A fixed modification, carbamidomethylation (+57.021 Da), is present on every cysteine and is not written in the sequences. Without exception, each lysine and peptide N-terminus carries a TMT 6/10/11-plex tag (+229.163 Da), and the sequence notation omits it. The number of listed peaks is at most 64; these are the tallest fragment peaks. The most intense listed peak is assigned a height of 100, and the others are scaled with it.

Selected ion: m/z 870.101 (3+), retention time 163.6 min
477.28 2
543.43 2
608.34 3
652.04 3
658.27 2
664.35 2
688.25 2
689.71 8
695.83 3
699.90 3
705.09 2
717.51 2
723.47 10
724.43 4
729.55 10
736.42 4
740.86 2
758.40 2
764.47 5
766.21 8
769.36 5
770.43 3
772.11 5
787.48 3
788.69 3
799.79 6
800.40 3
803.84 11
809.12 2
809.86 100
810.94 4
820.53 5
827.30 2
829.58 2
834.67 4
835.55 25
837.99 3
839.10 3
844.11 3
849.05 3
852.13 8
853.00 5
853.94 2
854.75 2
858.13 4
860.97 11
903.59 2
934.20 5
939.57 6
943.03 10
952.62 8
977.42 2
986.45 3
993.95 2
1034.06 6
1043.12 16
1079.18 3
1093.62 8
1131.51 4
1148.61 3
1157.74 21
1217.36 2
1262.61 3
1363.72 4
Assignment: STTIDGVHTGEAEAASQSLTQIY, confident
Mods: only the fixed ones | Calculated mass: 2607.2867 Da | Matched intensity: 50% | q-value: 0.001 | Taxon: Rattus norvegicus | Neutral mass: 2607.281 Da | Order not fixed by the main ion series: S1-V7, H8-A12, S16-Q17
Matched peaks: {"699.90": "b12++", "729.55": "b5-H2O", "764.47": "b13++", "809.86": "b22+++", "835.55": "b15++", "903.59": "b7", "939.57": "y8", "943.03": "b17++", "986.45": "b18++", "1043.12": "b19++", "1093.62": "b20++", "1157.74": "b21++"}

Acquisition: This one is from Rattus norvegicus. Recorded for this sample: strain: Han Wistar (RjHan:WI); time: 12 weeks on diet; diet: CDAA and CSAA animals mixed in one TMT plex. enzyme=trypsin. Instrument: Orbitrap Fusion Lumos; fragmentation: CID. Fragment masses are of low resolution, good to about 0.5 m/z.